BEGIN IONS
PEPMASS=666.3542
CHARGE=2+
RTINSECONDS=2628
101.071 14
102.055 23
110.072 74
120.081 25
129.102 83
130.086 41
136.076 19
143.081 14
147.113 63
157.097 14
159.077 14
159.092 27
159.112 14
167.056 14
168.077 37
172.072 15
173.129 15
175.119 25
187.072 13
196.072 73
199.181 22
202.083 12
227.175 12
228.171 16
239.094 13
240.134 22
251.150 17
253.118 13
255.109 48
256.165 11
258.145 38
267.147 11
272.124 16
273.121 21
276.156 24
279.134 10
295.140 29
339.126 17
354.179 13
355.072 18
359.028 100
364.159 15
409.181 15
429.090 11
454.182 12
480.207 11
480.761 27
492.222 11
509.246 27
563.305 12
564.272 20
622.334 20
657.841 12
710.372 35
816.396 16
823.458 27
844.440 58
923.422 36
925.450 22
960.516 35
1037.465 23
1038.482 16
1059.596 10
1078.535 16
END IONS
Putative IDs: {"NGTVHIFSSIEK": 0.99}
Monoisotopic mass: 1330.6881 Da
Mass error: +4.3 ppm
Cleavages seen: 8 of 11
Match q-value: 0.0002
Protein match: FACT complex subunit Ssrp1 (Ssrp, Q05344)
Taxon: Drosophila melanogaster
Peak identities: 147.113 is y1+; 276.156 is y2+; 563.305 is y5+; 710.372 is y6+; 823.458 is y7+; 960.516 is y8+; 480.761 is y8++; 172.072 is b2+; 273.121 is b3+; 509.246 is b5+; 622.334 is b6+; 129.102 is y1-H2O+; 130.086 is y1-NH3+; 258.145 is y2-H2O+; 255.109 is b3-H2O+; 354.179 is b4-H2O+; 492.222 is b5-NH3+; 925.450 is b9-H2O+; 657.841 is p-NH3++; 102.055 is imm. E; 110.072 is imm. H; 120.081 is imm. F

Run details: The sample under study is from Drosophila melanogaster. The peptides result from digestion with trypsin. MS instrument: Q Exactive | fragmentation: HCD.